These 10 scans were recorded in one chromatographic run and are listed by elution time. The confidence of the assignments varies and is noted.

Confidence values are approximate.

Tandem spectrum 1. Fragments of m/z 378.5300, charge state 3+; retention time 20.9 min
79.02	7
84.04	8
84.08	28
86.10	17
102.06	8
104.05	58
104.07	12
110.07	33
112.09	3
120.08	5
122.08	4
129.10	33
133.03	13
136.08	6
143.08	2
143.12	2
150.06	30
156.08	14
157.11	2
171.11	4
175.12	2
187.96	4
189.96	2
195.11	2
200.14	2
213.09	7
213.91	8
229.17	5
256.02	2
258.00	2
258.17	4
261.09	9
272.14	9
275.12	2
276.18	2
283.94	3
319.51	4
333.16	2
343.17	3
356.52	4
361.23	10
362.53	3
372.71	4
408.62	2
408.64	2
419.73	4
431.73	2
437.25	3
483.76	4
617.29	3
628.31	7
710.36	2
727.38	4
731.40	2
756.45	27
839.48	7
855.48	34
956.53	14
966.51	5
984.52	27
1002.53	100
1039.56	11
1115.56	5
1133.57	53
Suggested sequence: RDAERVKEM
Confidence in the match: 0.99
Next best: none
Theoretical neutral mass: 1132.5659 Da
Bonds covered: 6 of 8
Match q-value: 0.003
Protein: Cell division cycle 5-like protein (CDC5L, Q99459)
Labelled peaks:
- E-H2O immonium, 84.04
- K-NH3 immonium, 84.08
- E immonium, 102.06
- M immonium, 104.05
- R-NH3 immonium, 112.09
- y1, 150.06
- y2-H2O, 261.09
- b2, 272.14
- b3, 343.17
- b7-NH3++, 419.73
- y7++, 431.73
- b8-H2O++, 483.76
- b5, 628.31
- b6-NH3, 710.36
- b6, 727.38
- b7, 855.48
- a8, 956.53
- b8-H2O, 966.51
- b8, 984.52
- precursor, 1133.57

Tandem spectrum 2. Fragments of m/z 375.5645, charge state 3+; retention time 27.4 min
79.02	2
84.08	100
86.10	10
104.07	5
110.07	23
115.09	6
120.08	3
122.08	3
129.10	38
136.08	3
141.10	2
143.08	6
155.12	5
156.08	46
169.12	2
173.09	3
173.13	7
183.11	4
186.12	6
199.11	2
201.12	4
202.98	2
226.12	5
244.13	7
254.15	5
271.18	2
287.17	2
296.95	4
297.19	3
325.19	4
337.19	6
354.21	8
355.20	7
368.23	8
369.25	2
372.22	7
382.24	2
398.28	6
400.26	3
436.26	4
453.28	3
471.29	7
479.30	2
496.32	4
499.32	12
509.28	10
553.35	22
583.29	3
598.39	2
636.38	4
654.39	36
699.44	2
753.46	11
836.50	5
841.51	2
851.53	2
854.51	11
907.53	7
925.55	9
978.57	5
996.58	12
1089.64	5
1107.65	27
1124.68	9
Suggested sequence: KAATVTGKLVH
Confidence in the match: 0.99
Next best: none
Theoretical neutral mass: 1123.6713 Da
Bonds covered: 9 of 10
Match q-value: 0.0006
Protein: Transferrin receptor protein 1 (TFRC, P02786)
Labelled peaks:
- K-NH3 immonium, 84.08
- L/I immonium, 86.10
- H immonium, 110.07
- int(AA-CO), 115.09
- int(AA), 143.08
- y1, 156.08
- int(AT), 173.09
- int(TV-CO), 173.13
- b2-NH3, 183.11
- int(GK), 186.12
- int(TV), 201.12
- int(AAT-H2O), 226.12
- int(AAT), 244.13
- b3-NH3, 254.15
- b3, 271.18
- int(TGK), 287.17
- b4-H2O, 354.21
- b4-NH3, 355.20
- y3, 368.23
- b4, 372.22
- int(GKLV), 398.28
- int(TGKL), 400.26
- b5-H2O, 453.28
- b5, 471.29
- y4-NH3, 479.30
- y4, 496.32
- y5, 553.35
- y6-H2O, 636.38
- y6, 654.39
- y7, 753.46
- y8-H2O, 836.50
- y8, 854.51
- y9, 925.55
- y10-H2O, 978.57
- y10, 996.58
- precursor, 1124.68

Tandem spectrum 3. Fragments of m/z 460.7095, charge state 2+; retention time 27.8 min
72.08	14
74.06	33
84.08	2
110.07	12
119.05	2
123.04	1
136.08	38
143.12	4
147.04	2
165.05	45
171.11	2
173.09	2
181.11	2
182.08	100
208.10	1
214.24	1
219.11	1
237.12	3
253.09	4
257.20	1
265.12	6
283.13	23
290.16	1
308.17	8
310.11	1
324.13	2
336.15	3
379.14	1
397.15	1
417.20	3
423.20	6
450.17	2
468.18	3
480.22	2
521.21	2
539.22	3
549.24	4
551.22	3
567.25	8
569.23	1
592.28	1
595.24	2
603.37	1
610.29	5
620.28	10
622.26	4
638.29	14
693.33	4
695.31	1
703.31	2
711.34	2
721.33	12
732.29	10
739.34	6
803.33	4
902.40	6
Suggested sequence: VAHDGSATY
Confidence in the match: 0.99
Next best: none
Theoretical neutral mass: 919.4036 Da
Bonds covered: 7 of 8
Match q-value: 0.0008
Protein: Intraflagellar transport protein 25 homolog (IFT25, Q9Y547)
Labelled peaks:
- V immonium, 72.08
- T immonium, 74.06
- H immonium, 110.07
- Y immonium, 136.08
- a2, 143.12
- b2, 171.11
- int(AT), 173.09
- y1, 182.08
- int(HD), 253.09
- y2-H2O, 265.12
- y2, 283.13
- b3-H2O, 290.16
- b3, 308.17
- int(HDG), 310.11
- int(AHD), 324.13
- y3-H2O, 336.15
- int(HDGS), 397.15
- b4, 423.20
- b5, 480.22
- b6-H2O, 549.24
- b6, 567.25
- y6-H2O, 595.24
- a7, 610.29
- b7-H2O, 620.28
- b7, 638.29
- a8, 711.34
- b8-H2O, 721.33
- y7-H2O, 732.29
- b8, 739.34
- y8-H2O, 803.33

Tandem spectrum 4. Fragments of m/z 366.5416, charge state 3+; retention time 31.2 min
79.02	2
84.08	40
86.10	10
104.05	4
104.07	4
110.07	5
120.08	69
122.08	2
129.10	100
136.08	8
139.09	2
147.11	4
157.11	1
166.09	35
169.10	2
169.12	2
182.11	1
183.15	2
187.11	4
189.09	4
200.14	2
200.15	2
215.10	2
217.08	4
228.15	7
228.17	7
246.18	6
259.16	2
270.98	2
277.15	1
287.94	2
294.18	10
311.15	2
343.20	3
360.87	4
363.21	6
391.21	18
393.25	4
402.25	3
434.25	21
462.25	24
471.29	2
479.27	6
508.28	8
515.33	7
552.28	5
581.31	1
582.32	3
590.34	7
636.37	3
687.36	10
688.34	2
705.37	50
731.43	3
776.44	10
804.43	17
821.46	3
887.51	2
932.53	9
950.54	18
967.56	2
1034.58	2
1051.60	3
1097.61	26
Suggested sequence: RAYAKDVKF
Confidence in the match: 0.99
Next best: none
Theoretical neutral mass: 1096.6029 Da
Bonds covered: 7 of 8
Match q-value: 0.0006
Protein: 60 kDa heat shock protein, mitochondrial (HSPD1, P10809)
Labelled peaks:
- K-NH3 immonium, 84.08
- F immonium, 120.08
- Y immonium, 136.08
- y1, 166.09
- int(DV-CO), 187.11
- int(AK), 200.14
- a2, 200.15
- int(DV), 215.10
- b2, 228.15
- int(VK), 228.17
- y2-NH3, 277.15
- y2, 294.18
- int(KDV), 343.20
- precursor-NH3+++, 360.87
- a3, 363.21
- b3, 391.21
- y3, 393.25
- a4, 434.25
- b4, 462.25
- int(KDVK), 471.29
- y4, 508.28
- b5, 590.34
- y5, 636.37
- b6-H2O, 687.36
- b6-NH3, 688.34
- b6, 705.37
- a7, 776.44
- b7, 804.43
- b8, 932.53
- precursor, 1097.61

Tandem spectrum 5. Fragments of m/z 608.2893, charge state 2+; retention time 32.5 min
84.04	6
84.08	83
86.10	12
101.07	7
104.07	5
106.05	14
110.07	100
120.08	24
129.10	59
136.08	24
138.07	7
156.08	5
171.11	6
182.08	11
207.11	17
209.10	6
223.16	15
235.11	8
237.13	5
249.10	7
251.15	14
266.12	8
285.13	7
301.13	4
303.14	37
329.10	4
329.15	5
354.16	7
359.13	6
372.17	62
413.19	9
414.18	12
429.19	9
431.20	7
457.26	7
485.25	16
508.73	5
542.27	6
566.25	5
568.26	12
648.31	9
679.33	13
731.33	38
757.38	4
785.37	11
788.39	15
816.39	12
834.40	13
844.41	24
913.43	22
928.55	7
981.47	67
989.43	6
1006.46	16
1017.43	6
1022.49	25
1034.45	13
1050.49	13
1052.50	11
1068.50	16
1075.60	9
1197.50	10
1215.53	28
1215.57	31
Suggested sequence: YAHIYHQHF
Confidence in the match: 0.99
Next best: none
Theoretical neutral mass: 1214.5621 Da
Bonds covered: 8 of 8
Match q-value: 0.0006
Labelled peaks:
- Q-NH3 immonium, 84.04
- L/I immonium, 86.10
- Q immonium, 101.07
- H immonium, 110.07
- F immonium, 120.08
- Y immonium, 136.08
- a2, 207.11
- int(AH), 209.10
- int(HI-CO), 223.16
- b2, 235.11
- int(HI), 251.15
- int(HQ), 266.12
- y2-H2O, 285.13
- int(YH), 301.13
- y2, 303.14
- b3-H2O, 354.16
- b3, 372.17
- y3-H2O, 413.19
- y3-NH3, 414.18
- int(YHQ), 429.19
- y3, 431.20
- a4, 457.26
- b4, 485.25
- int(IYHQ), 542.27
- int(YHQH), 566.25
- y4, 568.26
- b5, 648.31
- y5, 731.33
- a6, 757.38
- b6, 785.37
- y6, 844.41
- b7, 913.43
- y7, 981.47
- a8, 1022.49
- b8, 1050.49
- y8, 1052.50
- precursor, 1215.57

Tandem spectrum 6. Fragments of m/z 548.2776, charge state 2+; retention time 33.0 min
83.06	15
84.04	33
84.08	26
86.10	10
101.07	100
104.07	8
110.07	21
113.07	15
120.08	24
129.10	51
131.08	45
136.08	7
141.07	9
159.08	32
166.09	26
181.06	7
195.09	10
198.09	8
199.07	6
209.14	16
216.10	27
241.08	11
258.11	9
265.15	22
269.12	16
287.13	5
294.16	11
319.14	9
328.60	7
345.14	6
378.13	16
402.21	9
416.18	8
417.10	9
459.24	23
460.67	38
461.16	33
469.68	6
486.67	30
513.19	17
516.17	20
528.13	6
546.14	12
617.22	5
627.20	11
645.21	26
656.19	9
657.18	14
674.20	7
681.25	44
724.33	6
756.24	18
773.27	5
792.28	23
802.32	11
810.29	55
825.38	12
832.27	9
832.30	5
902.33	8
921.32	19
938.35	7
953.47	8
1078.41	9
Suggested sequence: GTGAEIKWSF
Confidence in the match: 0.80
Next best: none
Labelled peaks:
- E-H2O immonium, 84.04
- K-NH3 immonium, 84.08
- L/I immonium, 86.10
- F immonium, 120.08
- a2, 131.08
- b2-H2O, 141.07
- b2, 159.08
- y1, 166.09
- b3-H2O, 198.09
- b3, 216.10
- b4-H2O, 269.12
- b4, 287.13
- b5, 416.18

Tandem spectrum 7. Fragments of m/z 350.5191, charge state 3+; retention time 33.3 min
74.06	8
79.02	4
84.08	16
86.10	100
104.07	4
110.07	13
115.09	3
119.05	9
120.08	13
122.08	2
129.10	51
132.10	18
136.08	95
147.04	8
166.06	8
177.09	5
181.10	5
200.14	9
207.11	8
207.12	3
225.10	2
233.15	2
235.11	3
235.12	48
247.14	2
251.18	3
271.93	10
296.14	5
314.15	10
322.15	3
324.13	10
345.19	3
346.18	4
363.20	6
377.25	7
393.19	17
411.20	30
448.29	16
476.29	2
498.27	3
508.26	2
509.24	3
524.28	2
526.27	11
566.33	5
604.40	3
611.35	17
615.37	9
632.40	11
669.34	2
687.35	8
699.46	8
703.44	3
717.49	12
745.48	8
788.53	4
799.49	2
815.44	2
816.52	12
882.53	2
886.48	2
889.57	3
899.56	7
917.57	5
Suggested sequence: YAKYLPHSA
Confidence in the match: 0.99
Next best: none
Theoretical neutral mass: 1048.5342 Da
Bonds covered: 7 of 8
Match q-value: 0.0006
Protein: Small ribosomal subunit protein uS7 (RPS5, P46782)
Labelled peaks:
- K-NH3 immonium, 84.08
- L/I immonium, 86.10
- H immonium, 110.07
- Y immonium, 136.08
- y2, 177.09
- int(AK), 200.14
- a2, 207.11
- int(PH-CO), 207.12
- int(HS), 225.10
- b2, 235.11
- int(PH), 235.12
- y3-H2O, 296.14
- y3, 314.15
- int(PHS), 322.15
- b3-H2O, 345.19
- b3-NH3, 346.18
- b3, 363.20
- y4-H2O, 393.19
- y4, 411.20
- int(AKYL), 476.29
- a4, 498.27
- b4-H2O, 508.26
- b4-NH3, 509.24
- y5, 524.28
- b4, 526.27
- y6-H2O, 669.34
- y6, 687.35
- y7, 815.44
- y8, 886.48

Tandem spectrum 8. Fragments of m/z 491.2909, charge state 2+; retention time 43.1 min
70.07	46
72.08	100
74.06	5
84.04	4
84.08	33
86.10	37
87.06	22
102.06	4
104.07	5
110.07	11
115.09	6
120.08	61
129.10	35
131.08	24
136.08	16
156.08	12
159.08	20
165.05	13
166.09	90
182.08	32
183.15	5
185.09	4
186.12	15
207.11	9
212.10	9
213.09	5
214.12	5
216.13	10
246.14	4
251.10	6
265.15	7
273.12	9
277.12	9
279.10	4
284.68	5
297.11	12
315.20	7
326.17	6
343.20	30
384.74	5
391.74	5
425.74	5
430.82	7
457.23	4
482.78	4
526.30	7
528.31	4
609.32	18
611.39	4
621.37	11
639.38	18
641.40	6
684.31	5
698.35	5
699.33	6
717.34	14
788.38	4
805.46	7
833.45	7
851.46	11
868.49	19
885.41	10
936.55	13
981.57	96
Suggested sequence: IAQGGVLPNI
Confidence in the match: 0.80
Next best: none
Labelled peaks:
- P immonium, 70.07
- V immonium, 72.08
- Q-NH3 immonium, 84.04
- L/I immonium, 86.10
- N immonium, 87.06
- int(GGV), 214.12
- y2, 246.14
- y3-NH3, 326.17
- y3, 343.20
- precursor-NH3++, 482.78
- b6, 526.30
- a7, 611.39
- b7-H2O, 621.37
- b7, 639.38
- b9-NH3, 833.45
- y9-NH3, 851.46
- y9, 868.49
- precursor, 981.57

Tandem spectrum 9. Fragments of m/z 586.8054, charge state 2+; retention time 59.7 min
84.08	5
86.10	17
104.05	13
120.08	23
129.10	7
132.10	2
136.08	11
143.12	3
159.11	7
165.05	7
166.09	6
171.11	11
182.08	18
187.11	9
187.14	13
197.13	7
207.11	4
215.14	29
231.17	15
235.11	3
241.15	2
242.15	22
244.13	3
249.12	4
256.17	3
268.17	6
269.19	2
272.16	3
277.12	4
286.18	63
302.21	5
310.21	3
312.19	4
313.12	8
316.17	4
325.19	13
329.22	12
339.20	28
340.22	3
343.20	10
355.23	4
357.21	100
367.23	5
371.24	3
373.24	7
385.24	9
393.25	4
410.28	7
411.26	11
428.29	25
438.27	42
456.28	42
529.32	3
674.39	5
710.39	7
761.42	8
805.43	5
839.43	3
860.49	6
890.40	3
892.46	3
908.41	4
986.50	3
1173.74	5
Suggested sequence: VSFEGKIVMY
Confidence in the match: 0.99
Next best: none
Theoretical neutral mass: 1171.5947 Da
Bonds covered: 6 of 9
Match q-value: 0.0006
Protein: Piezo-type mechanosensitive ion channel component 2 (PIEZO2, Q9H5I5)
Labelled peaks:
- K-NH3 immonium, 84.08
- L/I immonium, 86.10
- M immonium, 104.05
- F immonium, 120.08
- Y immonium, 136.08
- a2, 159.11
- y1, 182.08
- b2, 187.11
- y2, 313.12
- b3-H2O, 316.17
- y6, 710.39
- b7, 761.42
- y7, 839.43
- b8, 860.49
- y8, 986.50

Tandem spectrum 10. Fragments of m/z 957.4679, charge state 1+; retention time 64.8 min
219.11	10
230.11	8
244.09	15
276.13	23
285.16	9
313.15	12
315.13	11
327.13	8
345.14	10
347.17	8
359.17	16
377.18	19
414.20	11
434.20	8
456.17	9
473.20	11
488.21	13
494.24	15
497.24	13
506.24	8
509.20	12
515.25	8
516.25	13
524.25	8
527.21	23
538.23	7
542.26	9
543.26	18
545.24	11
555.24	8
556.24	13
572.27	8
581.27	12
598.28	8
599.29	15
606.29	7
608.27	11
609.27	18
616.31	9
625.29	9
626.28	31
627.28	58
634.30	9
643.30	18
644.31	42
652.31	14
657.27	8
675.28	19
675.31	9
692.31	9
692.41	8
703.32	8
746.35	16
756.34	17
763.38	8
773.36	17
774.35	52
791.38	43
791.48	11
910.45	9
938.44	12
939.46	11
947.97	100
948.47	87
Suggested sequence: FAFQSASSL
Confidence in the match: 0.90
Next best: none
Theoretical neutral mass: 956.4603 Da
Bonds covered: 4 of 8
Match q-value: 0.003
Protein: Meiosis regulator and mRNA stability factor 1 (MARF1, Q9Y4F3)
Labelled peaks:
- b2, 219.11
- b4, 494.24
- b5, 581.27
- b6-H2O, 634.30
- b6, 652.31
- precursor-H2O, 939.46

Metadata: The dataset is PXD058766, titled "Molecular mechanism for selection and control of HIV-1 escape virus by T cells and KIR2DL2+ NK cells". Species in the dataset: Homo sapiens and Human immunodeficiency virus 1. Sample details: strain: CD4.221-C*12:02; material: B lymphoblastoid cells; treatment: HIV-1 NL4-3 PolV472A infection; genotype: virus Pol V472A mutant; time: 3 days post infection; extract: HLA class I peptides (W6/32 immunoprecipitation); fraction: odd fraction pool. Take into account that no protease digestion was applied to these peptides. Instrument: Q Exactive HF.